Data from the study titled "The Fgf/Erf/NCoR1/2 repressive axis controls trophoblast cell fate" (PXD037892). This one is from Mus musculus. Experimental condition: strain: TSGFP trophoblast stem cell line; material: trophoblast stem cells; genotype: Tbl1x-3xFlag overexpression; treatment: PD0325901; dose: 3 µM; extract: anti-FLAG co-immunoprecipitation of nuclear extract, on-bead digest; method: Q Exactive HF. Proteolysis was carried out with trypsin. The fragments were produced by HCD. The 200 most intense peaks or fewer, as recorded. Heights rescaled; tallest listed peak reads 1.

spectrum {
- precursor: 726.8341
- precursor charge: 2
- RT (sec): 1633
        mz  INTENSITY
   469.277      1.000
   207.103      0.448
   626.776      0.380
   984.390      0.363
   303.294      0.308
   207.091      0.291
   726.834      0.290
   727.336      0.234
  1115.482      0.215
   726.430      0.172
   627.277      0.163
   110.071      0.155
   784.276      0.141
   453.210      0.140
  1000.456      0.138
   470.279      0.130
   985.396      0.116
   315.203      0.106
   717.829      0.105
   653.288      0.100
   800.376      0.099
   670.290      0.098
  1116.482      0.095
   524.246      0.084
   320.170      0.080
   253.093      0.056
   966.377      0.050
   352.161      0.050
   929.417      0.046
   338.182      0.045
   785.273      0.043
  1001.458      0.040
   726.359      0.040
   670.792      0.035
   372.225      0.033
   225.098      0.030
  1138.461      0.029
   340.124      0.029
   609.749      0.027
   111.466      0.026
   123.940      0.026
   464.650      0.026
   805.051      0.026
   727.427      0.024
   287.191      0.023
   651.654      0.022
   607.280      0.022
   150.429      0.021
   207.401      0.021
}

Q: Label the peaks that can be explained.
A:
110.071,imm(H)
225.098,SH internal
253.093,HD internal
315.203,y3
320.170,b3-H2O
338.182,b3
340.124,SHD internal
372.225,y4
453.210,b4
469.277,y5
470.279,y5 M+1
524.246,b5
626.776,y12 2+
627.277,y12 2+ M+1
653.288,b6
670.290,y13 2+
670.792,y13 2+ M+1
717.829,p-H2O 2+
726.834,p 2+
727.336,p 2+ M+1
800.376,y8
929.417,y9
966.377,b9-H2O
984.390,b9
985.396,b9 M+1
1000.456,y10
1001.458,y10 M+1
1115.482,y11
1116.482,y11 M+1
1138.461,b11

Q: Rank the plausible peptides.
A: LSHDAESEDPGPAK
Conf.: confident

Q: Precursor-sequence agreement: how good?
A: Compared with the calculated m/z (726.8337), the error amounts to +0.5 ppm.

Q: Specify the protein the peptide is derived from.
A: Ras-responsive element-binding protein 1 (Rreb1, Q3UH06), residues 174 to 187.

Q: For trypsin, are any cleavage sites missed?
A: Zero.

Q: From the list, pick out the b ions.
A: b3, b4, b5, b6, b9 and b11.